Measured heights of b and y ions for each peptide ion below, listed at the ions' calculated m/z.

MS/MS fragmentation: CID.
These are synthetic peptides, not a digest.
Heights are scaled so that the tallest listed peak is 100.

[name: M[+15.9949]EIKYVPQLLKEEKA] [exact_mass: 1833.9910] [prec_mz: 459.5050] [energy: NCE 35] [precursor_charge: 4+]
174.100 <0.1> (y3^2+)
202.115 <0.1> (y5^3+)
218.150 <0.8> (y2)
238.621 <0.2> (y4^2+)
277.085 <2.4> (b2)
302.669 <0.5> (y5^2+)
320.190 <0.2> (y8^3+)
341.167 <1.7> (b5^2+)
347.193 <2.9> (y3)
352.541 <27.7> (y9^3+)
359.211 <4.3> (y6^2+)
385.564 <1.7> (y10^3+)
390.702 <15.0> (b6^2+)
439.228 <6.1> (b7^2+)
439.919 <6.1> (y11^3+)
453.928 <0.5> (b11^3+)
476.235 <1.6> (y4)
479.782 <1.8> (y8^2+)
482.617 <2.3> (y12^3+)
503.257 <1.1> (b8^2+)
518.264 <2.5> (b4)
520.312 <6.6> (y13^3+)
528.308 <100.0> (y9^2+)
539.957 <1.2> (b13^3+)
559.799 <1.1> (b9^2+)
563.326 <3.8> (y14^3+)
577.843 <4.8> (y10^2+)
582.655 <3.0> (b14^3+)
604.330 <0.9> (y5)
616.341 <0.9> (b10^2+)
659.374 <4.5> (y11^2+)
680.389 <0.2> (b11^2+)
681.328 <9.9> (b5)
717.414 <1.2> (y6)
723.422 <0.1> (y12^2+)
780.396 <3.1> (b6)
809.431 <0.2> (b13^2+)
830.498 <1.4> (y7)
877.449 <0.1> (b7)
958.557 <0.1> (y8)
1005.507 <0.1> (b8)
1055.609 <0.1> (y9)
1118.591 <0.1> (b9)

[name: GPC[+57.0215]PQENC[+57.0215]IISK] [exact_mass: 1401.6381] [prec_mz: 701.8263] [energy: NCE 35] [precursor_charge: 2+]
234.145 <7.0> (y2)
315.112 <26.6> (b3)
347.229 <7.2> (y3)
412.165 <0.9> (b4)
432.218 <0.8> (y7^2+)
460.313 <2.6> (y4)
496.247 <1.1> (y8^2+)
540.224 <2.7> (b5)
544.774 <10.5> (y9^2+)
620.344 <4.8> (y5)
624.789 <43.0> (y10^2+)
669.266 <4.7> (b6)
673.316 <2.0> (y11^2+)
734.387 <12.5> (y6)
783.309 <1.0> (b7)
863.429 <8.2> (y7)
943.340 <1.2> (b8)
991.488 <3.0> (y8)
1056.424 <5.0> (b9)
1088.541 <100.0> (y9)
1169.508 <10.4> (b10)
1248.571 <6.9> (y10)
1256.540 <2.4> (b11)

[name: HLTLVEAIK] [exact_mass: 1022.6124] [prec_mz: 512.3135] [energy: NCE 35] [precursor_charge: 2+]
147.113 <1.4> (y1)
230.642 <0.2> (y4^2+)
233.145 <0.5> (b4^2+)
251.150 <56.0> (b2)
260.197 <8.8> (y2)
280.176 <0.1> (y5^2+)
282.679 <0.3> (b5^2+)
331.234 <8.6> (y3)
336.718 <0.2> (y6^2+)
347.200 <1.9> (b6^2+)
352.198 <3.8> (b3)
382.719 <2.6> (b7^2+)
387.242 <0.3> (y7^2+)
439.261 <1.3> (b8^2+)
443.784 <1.1> (y8^2+)
460.277 <4.5> (y4)
465.282 <3.0> (b4)
559.345 <4.7> (y5)
564.350 <3.5> (b5)
672.429 <11.1> (y6)
693.393 <9.0> (b6)
764.430 <17.2> (b7)
773.477 <100.0> (y7)
877.514 <10.9> (b8)
886.561 <21.3> (y8)

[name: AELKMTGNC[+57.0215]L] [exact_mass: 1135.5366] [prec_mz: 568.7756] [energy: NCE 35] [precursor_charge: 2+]
201.087 <15.7> (b2)
287.157 <0.4> (b5^2+)
292.133 <21.2> (y2)
314.171 <9.6> (b3)
366.191 <2.0> (b7^2+)
406.175 <8.8> (y3)
412.194 <1.4> (y7^2+)
423.213 <7.8> (b8^2+)
442.266 <8.6> (b4)
463.197 <28.1> (y4)
468.736 <14.5> (y8^2+)
503.228 <100.0> (b9^2+)
533.257 <8.2> (y9^2+)
573.307 <2.5> (b5)
674.354 <48.6> (b6)
695.285 <13.2> (y6)
731.376 <11.4> (b7)
823.380 <25.4> (y7)
845.419 <24.5> (b8)
936.464 <31.3> (y8)
1005.449 <7.4> (b9)
1065.507 <0.1> (y9)

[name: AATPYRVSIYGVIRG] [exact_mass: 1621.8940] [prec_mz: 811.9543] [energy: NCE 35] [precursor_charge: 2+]
232.140 <1.4> (y2)
244.129 <1.0> (b3)
341.182 <5.2> (b4)
345.224 <6.2> (y3)
380.211 <1.8> (b7^2+)
389.235 <3.2> (y7^2+)
444.293 <4.5> (y4)
480.269 <5.1> (b9^2+)
482.285 <4.9> (y9^2+)
501.314 <20.9> (y5)
504.245 <2.1> (b5)
560.335 <3.1> (y10^2+)
590.311 <6.6> (b11^2+)
660.346 <16.0> (b6)
664.378 <35.0> (y6)
690.393 <33.6> (y12^2+)
696.388 <15.2> (b13^2+)
759.415 <13.3> (b7)
774.438 <100.0> (b14^2+)
776.436 <20.0> (y14^2+)
777.462 <22.8> (y7)
846.447 <7.4> (b8)
864.494 <48.9> (y8)
959.531 <16.1> (b9)
963.562 <51.6> (y9)
1119.663 <2.9> (y10)
1122.594 <18.0> (b10)
1179.616 <19.3> (b11)
1278.684 <29.6> (b12)
1282.727 <1.1> (y11)
1379.779 <0.3> (y12)
1391.768 <6.3> (b13)

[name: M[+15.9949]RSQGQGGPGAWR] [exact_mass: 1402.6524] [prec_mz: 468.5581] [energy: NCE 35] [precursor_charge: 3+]
175.119 <5.5> (y1)
181.103 <0.9> (y2^2+)
196.092 <0.2> (b3^2+)
245.132 <1.3> (y4^2+)
260.121 <1.7> (b4^2+)
288.632 <5.6> (b5^2+)
293.658 <100.0> (y5^2+)
304.144 <4.6> (b2)
322.169 <20.4> (y6^2+)
350.680 <22.1> (y7^2+)
352.661 <52.5> (b6^2+)
361.198 <13.0> (y2)
381.172 <18.5> (b7^2+)
391.176 <3.3> (b3)
409.682 <39.3> (b8^2+)
414.709 <10.8> (y8^2+)
432.235 <12.6> (y3)
443.220 <11.4> (y9^2+)
458.209 <11.2> (b9^2+)
486.719 <3.1> (b10^2+)
489.257 <17.3> (y4)
519.234 <12.8> (b4)
522.238 <7.4> (b11^2+)
550.765 <3.9> (y11^2+)
576.256 <9.1> (b5)
586.310 <85.2> (y5)
615.278 <5.6> (b12^2+)
628.816 <2.0> (y12^2+)
643.331 <16.0> (y6)
700.353 <57.3> (y7)
704.314 <16.5> (b6)
761.336 <10.7> (b7)
818.357 <20.6> (b8)
828.411 <0.8> (y8)
885.433 <0.6> (y9)
915.410 <0.1> (b9)

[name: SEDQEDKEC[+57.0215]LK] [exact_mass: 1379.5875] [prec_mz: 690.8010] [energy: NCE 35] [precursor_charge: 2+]
217.082 <5.4> (b2)
260.197 <4.6> (y2)
332.109 <5.1> (b3)
339.186 <0.8> (y5^2+)
396.700 <0.5> (y6^2+)
420.228 <16.3> (y3)
460.167 <3.7> (b4)
461.221 <1.3> (y7^2+)
481.191 <1.1> (b8^2+)
525.250 <27.8> (y8^2+)
549.270 <17.2> (y4)
561.206 <2.7> (b9^2+)
582.764 <100.0> (y9^2+)
589.210 <6.7> (b5)
617.748 <1.9> (b10^2+)
647.285 <8.4> (y10^2+)
677.365 <35.0> (y5)
704.237 <9.8> (b6)
792.392 <31.1> (y6)
832.332 <3.6> (b7)
921.435 <25.7> (y7)
961.375 <13.9> (b8)
1049.493 <6.5> (y8)
1121.405 <10.4> (b9)
1164.520 <14.2> (y9)
1234.489 <19.5> (b10)
1293.563 <0.1> (y10)

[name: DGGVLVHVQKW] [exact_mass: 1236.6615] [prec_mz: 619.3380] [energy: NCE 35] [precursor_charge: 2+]
173.056 <0.5> (b2)
205.097 <9.2> (y1)
230.077 <28.7> (b3)
329.146 <37.7> (b4)
333.192 <34.0> (y2)
349.193 <3.0> (y5^2+)
389.216 <0.2> (b8^2+)
398.727 <4.8> (y6^2+)
442.230 <27.9> (b5)
453.246 <0.6> (b9^2+)
455.269 <15.9> (y7^2+)
461.251 <19.3> (y3)
504.803 <10.7> (y8^2+)
517.293 <9.0> (b10^2+)
533.314 <17.4> (y9^2+)
541.298 <17.6> (b6)
560.319 <27.4> (y4)
561.825 <66.1> (y10^2+)
678.357 <33.7> (b7)
697.378 <98.5> (y5)
777.425 <54.9> (b8)
796.446 <58.7> (y6)
905.484 <100.0> (b9)
909.531 <69.5> (y7)
1008.599 <1.8> (y8)
1033.579 <39.5> (b10)
1065.620 <0.9> (y9)
1122.642 <0.1> (y10)